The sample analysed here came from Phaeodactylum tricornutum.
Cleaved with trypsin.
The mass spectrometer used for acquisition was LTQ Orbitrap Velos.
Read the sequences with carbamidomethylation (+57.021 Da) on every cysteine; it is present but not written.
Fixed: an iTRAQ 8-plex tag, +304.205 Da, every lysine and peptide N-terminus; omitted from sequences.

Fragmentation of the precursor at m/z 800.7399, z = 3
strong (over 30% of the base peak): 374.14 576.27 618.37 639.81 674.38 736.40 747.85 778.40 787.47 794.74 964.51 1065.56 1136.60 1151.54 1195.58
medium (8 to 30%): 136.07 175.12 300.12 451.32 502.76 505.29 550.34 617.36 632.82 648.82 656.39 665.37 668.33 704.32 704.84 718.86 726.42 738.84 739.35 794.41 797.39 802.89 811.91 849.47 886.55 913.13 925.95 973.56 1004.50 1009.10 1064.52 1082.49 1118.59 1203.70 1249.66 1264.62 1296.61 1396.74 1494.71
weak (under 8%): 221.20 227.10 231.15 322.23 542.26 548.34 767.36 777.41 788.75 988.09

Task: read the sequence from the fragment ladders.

The precursor sits at m/z 800.7399 with charge 3+, so the neutral mass is 2399.198 Da.

Reading the y ions from the C-terminus, with water plus a proton (19.018) as the start:
y1 175.12: +156.10 = R
y 550.34: +375.22 = a gap (residues unknown)
y 665.37: +115.03 = D
y 736.40: +71.03 = A
y 849.47: +113.07 = L/I
y 964.51: +115.04 = D
y 1065.56: +101.05 = T
y 1136.60: +71.04 = A
y 1396.74: +260.14 = a gap that could be F + L/I
Last y ion to MH+: 1003.47 = a gap (residues unknown)

Starting from a proton (1.007), the b series reads from the N-terminus:
b2 505.29: +504.28 = a gap that could be A + E, after taking off the terminal +304.21
b3 618.37: +113.08 = L/I
b4 778.40: +160.03 = C(+57.02)
b6 1004.50: +226.10 = a gap that could be E + P
b7 1151.54: +147.04 = M(+15.99)
b8 1264.62: +113.08 = L/I

Sequence with mass gaps: [gap 504.28]LC[gap 226.10]M(ox)LATDLAD[gap 375.22]R. L is written for L/I.

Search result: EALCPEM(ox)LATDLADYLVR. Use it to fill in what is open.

504.28: (itraq8)-EA, 504.285 by calculation
226.10: PE, 226.095 by calculation
375.22: YLV, 375.216 by calculation
Whole peptide: calculated 2399.202 Da, measured 2399.198.

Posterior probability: 0.99
Assignments: 175.12 y1, 550.34 y4, 665.37 y5, 736.40 y6, 849.47 y7, 964.51 y8, 1065.56 y9, 1136.60 y10, 1249.66 y11, 1396.74 y12, 811.91 y14²⁺, 505.29 b2, 618.37 b3, 778.40 b4, 1004.50 b6, 1151.54 b7, 1264.62 b8, 1118.59 y10-H2O, 802.89 y14-H2O²⁺, 794.74 precursor-H2O³⁺, 227.10 internal PE, 374.14 internal PEM(ox), 136.07 immonium Y